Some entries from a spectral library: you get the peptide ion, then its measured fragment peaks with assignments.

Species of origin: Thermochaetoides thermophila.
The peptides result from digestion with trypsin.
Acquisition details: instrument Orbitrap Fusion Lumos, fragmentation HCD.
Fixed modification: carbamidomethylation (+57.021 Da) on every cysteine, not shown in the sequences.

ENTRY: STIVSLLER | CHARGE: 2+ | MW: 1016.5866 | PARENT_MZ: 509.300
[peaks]
183.15/4.2
185.16/13.0 (int(IV-CO))
187.14/3.8 (int(TI-CO))
189.09/20.8 (b2)
199.18/2.3 (int(LL-CO))
201.12/3.3 (int(SL))
211.14/1.8
213.09/1.7
213.16/7.2 (int(IV))
215.10/1.9
215.14/2.8 (int(TI))
219.08/1.4
224.21/1.6
227.18/3.6 (int(LL))
228.13/1.9
239.14/1.8
240.13/2.9
247.07/1.6
256.17/5.4
258.14/2.2
261.16/2.5
282.18/2.4 (int(IVS-H2O))
284.16/42.5 (b3-H2O)
287.13/2.5 (y2-NH3)
288.20/1.6
300.19/2.0 (int(IVS))
302.17/15.6 (b3)
304.16/4.8 (y2)
310.11/1.7
329.18/3.4
349.23/1.8
400.22/3.0 (y3-NH3)
401.24/2.6 (b4)
417.25/9.4 (y3)
425.98/1.7
456.26/3.2
460.25/2.6
491.29/2.2
500.29/2.6 (p-H2O²⁺)
506.27/5.7
530.33/12.0 (y4)
573.33/1.8
577.31/5.5
617.36/100.0 (y5)
657.35/3.9
690.39/3.0
698.42/2.8 (y6-H2O)
716.43/99.1 (y6)
803.48/2.6
829.51/54.5 (y7)
918.51/2.3
Posterior probability: 0.99

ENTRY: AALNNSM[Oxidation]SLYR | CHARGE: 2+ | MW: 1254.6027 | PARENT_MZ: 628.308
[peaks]
185.09/13.5
185.13/100.0
211.14/7.5
216.10/5.2
224.10/6.9
228.13/12.6
239.18/5.0
242.11/10.4
256.17/8.8 (b3)
284.20/9.6
285.16/8.8
288.20/37.5
313.15/13.0
338.18/16.4 (y2)
400.18/5.7
451.27/6.1 (y3)
457.71/6.8
513.34/7.1
515.27/6.3
533.91/41.3
534.25/22.5
534.58/9.5
538.30/15.2 (y4)
550.25/6.6
577.28/7.8
600.36/30.0
600.77/12.8
611.36/10.4
621.34/6.0 (y5-CH4SO)
644.29/17.7
648.31/28.9
679.81/9.1
685.33/11.0 (y5)
699.81/7.3
708.32/36.9
708.37/6.2 (y6-CH4SO)
734.32/5.1
742.83/7.5
743.33/11.0
751.84/67.1
756.83/6.9
772.37/23.6 (y6)
777.36/30.4
782.85/5.5
786.40/5.9
791.36/8.1
791.86/10.6
800.36/82.3
822.41/19.7 (y7-CH4SO)
849.89/5.9
850.40/7.2
869.38/5.6 (y7-NH3)
886.41/34.0 (y7)
914.41/38.0
919.43/8.1
936.45/35.6 (y8-CH4SO)
983.42/11.3 (y8-NH3)
1000.45/45.5 (y8)
1011.42/7.8
1042.47/7.8
1049.53/6.8 (y9-CH4SO)
1099.49/27.0
1113.53/8.8 (y9)
1200.54/18.7
Posterior probability: 0.99

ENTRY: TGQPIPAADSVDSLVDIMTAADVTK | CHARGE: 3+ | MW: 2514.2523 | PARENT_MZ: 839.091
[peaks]
183.15/29.1 (int(PI-CO))
201.12/15.2 (int(SL))
211.14/7.4 (int(PI))
212.41/6.0
212.84/5.6
215.10/7.2 (int(VD))
217.14/5.8
233.10/6.8 (int(MT))
248.16/20.0 (y2)
264.06/6.0
287.13/48.3 (b3)
298.14/7.9
328.19/9.5 (int(LVD))
347.23/13.9 (y3)
355.16/34.2 (int(PAAD))
355.20/11.4
359.16/9.5 (int(TAAD))
384.19/20.6 (b4)
386.24/8.7
424.18/7.9
442.19/11.0 (int(PAADS))
458.23/7.4
462.26/23.8 (y4)
469.28/17.3 (a5)
490.19/8.9
497.27/92.1 (b5)
523.25/10.5
533.29/39.9 (y5)
541.26/6.9 (int(PAADSV))
542.26/7.6
565.30/7.0 (int(PIPAAD))
604.33/37.7 (y6)
656.29/41.6
665.36/9.2 (b7)
687.37/7.4 (y7-H2O)
705.38/82.2 (y7)
725.31/25.5
733.39/7.2
736.40/10.9 (b8)
743.32/10.4
818.41/6.7 (y8-H2O)
828.41/8.1
836.42/86.1 (y8)
856.40/11.0
920.45/7.7 (b10-H2O)
938.46/7.7 (b10)
949.50/31.5 (y9)
953.46/8.8
955.47/10.9
1001.49/9.9 (y20-NH3²⁺)
1010.00/9.5 (y20²⁺)
1037.53/11.3 (b11)
1048.53/9.5
1064.53/100.0 (y10)
1070.50/49.8
1163.60/64.6 (y11)
1184.58/8.3
1221.57/25.9 (b13-H2O)
1239.58/18.2 (b13)
1281.64/10.0
1352.65/8.7
1353.67/11.0
1478.74/13.8 (y14)
1566.76/9.5 (b16)
Posterior probability: 0.99

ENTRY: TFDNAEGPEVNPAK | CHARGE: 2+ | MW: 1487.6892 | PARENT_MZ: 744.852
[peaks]
182.07/2.9
185.06/3.2
186.09/3.8 (int(NA))
186.15/2.8
187.72/2.4
199.11/3.6 (int(PE-CO))
201.09/3.7 (int(AE))
202.08/3.4 (int(DN-CO))
203.12/3.7
212.10/5.7 (int(NP))
218.15/6.2 (y2)
221.12/4.8
221.13/100.0 (a2)
226.12/4.1
227.10/7.2 (int(PE))
230.08/12.4 (int(DN))
249.12/23.8 (b2)
263.10/6.4 (int(FD))
283.14/9.4 (int(NPA))
284.12/12.5 (int(EGP))
301.11/8.7 (int(DNA))
311.14/5.7
315.20/46.1 (y3)
326.17/5.0 (int(PEV))
346.14/5.7 (b3-H2O)
355.20/3.5
364.15/11.0 (b3)
367.20/4.6
377.15/6.6 (int(FDN))
381.14/3.1
411.24/3.2 (y4-H2O)
412.22/10.0 (y4-NH3)
429.25/36.3 (y4)
433.17/7.9
440.21/8.9 (int(PEVN))
461.17/8.3 (b4-NH3)
480.21/3.1
497.24/6.2
504.21/6.5
504.25/7.6
528.32/12.5 (y5)
531.22/4.0 (b5-H2O)
532.21/8.6 (b5-NH3)
549.23/12.5 (b5)
552.71/3.7
609.25/4.0
617.30/4.5
633.25/3.8
640.41/3.4
661.25/4.5 (b6-NH3)
717.43/5.8
754.41/29.9 (y7)
794.41/3.4 (y8-NH3)
811.43/71.8 (y8)
854.43/4.3
922.47/10.3 (y9-H2O)
926.39/5.0
932.82/3.7
940.48/45.4 (y9)
1011.52/20.2 (y10)
1125.56/11.9 (y11)
1205.56/3.9
1223.56/5.2 (y12-NH3)
1240.58/31.4 (y12)
Posterior probability: 0.99

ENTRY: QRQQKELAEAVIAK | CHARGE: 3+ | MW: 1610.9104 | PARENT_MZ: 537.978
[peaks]
185.13/9.8 (int(LA))
200.14/11.2 (y2-H2O)
201.09/12.2 (int(AE))
216.10/11.3
218.15/57.0 (y2)
268.14/10.5 (b2-NH3)
272.12/9.9 (int(AEA))
285.17/13.0 (b2)
299.06/17.8
301.06/19.4
309.65/14.9
317.67/8.9
318.17/18.7
326.19/16.9 (b5-H2O²⁺)
326.68/9.5 (b5-NH3²⁺)
331.23/32.1 (y3)
335.19/11.2 (b5²⁺)
371.19/15.7 (int(AEAV))
381.70/12.9
382.20/13.8
385.72/13.1
390.71/41.0 (b6-H2O²⁺)
391.20/36.6 (b6-NH3²⁺)
396.20/8.9 (b3-NH3)
399.71/70.6 (b6²⁺)
413.23/10.3 (b3)
417.03/12.2
430.30/11.6 (y4)
442.26/15.6
447.25/11.8 (b7-H2O²⁺)
447.74/14.3 (b7-NH3²⁺)
456.26/33.2 (b7²⁺)
477.78/8.2
484.28/18.9
491.77/11.4 (b8²⁺)
501.34/25.1 (y5)
505.11/8.7
513.29/8.7 (a4)
524.26/17.2 (b4-NH3)
526.63/9.0
531.97/63.3 (p-H2O³⁺)
532.30/95.5 (p-NH3³⁺)
541.28/57.9 (b4)
556.30/9.8 (b9²⁺)
558.31/23.3
582.81/12.1 (b10-H2O²⁺)
583.31/18.0 (b10-NH3²⁺)
591.81/42.1 (b10²⁺)
618.84/10.1
627.35/25.9
630.38/48.1 (y6)
632.34/16.7 (b11-H2O²⁺)
632.84/28.3 (b11-NH3²⁺)
641.35/49.4 (b11²⁺)
669.38/39.7 (b5)
689.38/8.3 (b12-NH3²⁺)
697.89/12.0 (b12²⁺)
698.39/14.9 (b12²⁺ isotope)
699.88/59.9
701.42/100.0 (y7)
733.41/9.2 (b13²⁺)
798.42/20.8 (b6)
814.50/76.1 (y8)
943.54/45.1 (y9)
Posterior probability: 0.98